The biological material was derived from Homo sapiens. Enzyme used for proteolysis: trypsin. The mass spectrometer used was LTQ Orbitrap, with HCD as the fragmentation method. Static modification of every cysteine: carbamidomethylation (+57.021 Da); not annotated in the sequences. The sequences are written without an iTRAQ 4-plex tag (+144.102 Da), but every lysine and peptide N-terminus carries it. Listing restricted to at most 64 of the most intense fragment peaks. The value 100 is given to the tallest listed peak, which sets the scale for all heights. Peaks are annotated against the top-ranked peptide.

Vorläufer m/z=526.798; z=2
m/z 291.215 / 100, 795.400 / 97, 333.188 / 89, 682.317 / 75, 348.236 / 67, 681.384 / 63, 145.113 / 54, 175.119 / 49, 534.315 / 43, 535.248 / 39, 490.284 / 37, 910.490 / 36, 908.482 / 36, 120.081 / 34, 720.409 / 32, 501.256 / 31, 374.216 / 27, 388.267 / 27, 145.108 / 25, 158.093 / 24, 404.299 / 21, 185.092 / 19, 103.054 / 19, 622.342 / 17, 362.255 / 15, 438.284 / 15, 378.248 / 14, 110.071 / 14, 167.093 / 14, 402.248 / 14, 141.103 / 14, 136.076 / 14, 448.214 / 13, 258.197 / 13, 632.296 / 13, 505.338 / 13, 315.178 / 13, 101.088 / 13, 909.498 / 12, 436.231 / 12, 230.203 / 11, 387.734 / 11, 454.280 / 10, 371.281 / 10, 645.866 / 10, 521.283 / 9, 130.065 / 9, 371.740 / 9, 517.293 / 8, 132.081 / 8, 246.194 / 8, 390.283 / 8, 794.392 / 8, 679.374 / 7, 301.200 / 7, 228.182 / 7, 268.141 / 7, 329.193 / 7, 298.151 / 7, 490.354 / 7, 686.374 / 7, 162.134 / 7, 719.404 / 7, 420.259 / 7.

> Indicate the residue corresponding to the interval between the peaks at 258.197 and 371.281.
The step is 113.084; leucine or isoleucine (L/I) has residue mass 113.084 and matches it.

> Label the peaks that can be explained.
  175.119 y1
  333.188 y3
  448.214 y4
  535.248 y5
  682.317 y6
  795.400 y7
  258.197 b1
  371.281 b2
  720.409 b5
  158.093 y1-NH3
  315.178 y3-H2O
  490.354 a3
  120.081 immonium F
  145.108 cleaved tag

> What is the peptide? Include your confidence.
IIFSDASR (very high, 99%)